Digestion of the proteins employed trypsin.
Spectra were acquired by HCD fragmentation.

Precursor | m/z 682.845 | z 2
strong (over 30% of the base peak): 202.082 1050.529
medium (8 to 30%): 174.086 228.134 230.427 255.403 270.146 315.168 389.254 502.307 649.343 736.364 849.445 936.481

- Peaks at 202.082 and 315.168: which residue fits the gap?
  Measured gap 113.086 versus residue mass 113.084: a match to leucine or isoleucine (L/I).

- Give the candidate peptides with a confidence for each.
  SNINSLSMENKK (0.99)

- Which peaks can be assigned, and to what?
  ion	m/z
y3 +NKK	389.25
y5 +ME	649.34
y6 +S	736.36
y7 +L	849.45
y8 +S	936.48
y9 +N	1050.53
b2 +SN	202.08
b3 +I	315.17
a2	174.09
int NI	228.13

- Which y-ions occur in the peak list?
  y3, y5, y6, y7, y8 and y9.

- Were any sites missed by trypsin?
  Uncut after K11; total 1.

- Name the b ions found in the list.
  b2 and b3.

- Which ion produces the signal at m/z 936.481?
  m/z 936.481 is y8: the last 8 residues (SLSMENKK), charge 1+.